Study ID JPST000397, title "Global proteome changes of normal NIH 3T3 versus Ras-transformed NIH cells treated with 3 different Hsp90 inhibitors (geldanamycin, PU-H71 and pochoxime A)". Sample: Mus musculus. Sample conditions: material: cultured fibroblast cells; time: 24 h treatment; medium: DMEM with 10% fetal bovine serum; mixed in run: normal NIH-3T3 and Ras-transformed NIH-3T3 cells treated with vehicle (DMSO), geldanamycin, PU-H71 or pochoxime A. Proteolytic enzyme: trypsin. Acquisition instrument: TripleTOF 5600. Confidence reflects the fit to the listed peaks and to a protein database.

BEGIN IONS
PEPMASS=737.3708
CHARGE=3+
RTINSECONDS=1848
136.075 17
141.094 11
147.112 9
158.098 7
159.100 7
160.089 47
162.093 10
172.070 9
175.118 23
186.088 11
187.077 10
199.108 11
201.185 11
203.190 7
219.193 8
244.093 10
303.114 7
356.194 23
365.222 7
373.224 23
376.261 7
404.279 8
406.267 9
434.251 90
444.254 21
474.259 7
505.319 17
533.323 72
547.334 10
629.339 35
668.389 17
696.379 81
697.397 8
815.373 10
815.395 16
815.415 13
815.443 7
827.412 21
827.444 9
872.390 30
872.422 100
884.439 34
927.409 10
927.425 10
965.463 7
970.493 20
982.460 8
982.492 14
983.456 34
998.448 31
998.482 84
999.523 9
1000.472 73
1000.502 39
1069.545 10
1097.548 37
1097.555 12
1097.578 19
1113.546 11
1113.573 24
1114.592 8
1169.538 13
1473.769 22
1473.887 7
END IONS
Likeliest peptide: (itraq8)-EVYMGNVIQGGEGQAPTR
Reliability: high, 99%
PTMs: an iTRAQ 8-plex tag on the N-terminus; Precursor mass error: -9.0 ppm; Explained intensity: 64%; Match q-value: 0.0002; Measured neutral mass: 2209.091 Da; Order taken from the database: G11-E12, G13-Q14, P16-T17
Assignments:
872.422: y9
434.251: b1
998.482: b6
696.379: b3
1000.472: y10
533.323: b2
629.339: y6
983.456: y10-17
884.439: b5
1113.573: y11
175.118: y1
373.224: y3
356.194: y3-17
827.412: b4
444.254: y4
970.493: a6
668.389: a3
505.319: a2
136.075: immonium Y
815.395: y8
1097.555: b7
186.088: internal-QG
199.108: internal-PT
244.093: internal-GGE
406.267: a1
172.070: internal-GN
982.460: y10-18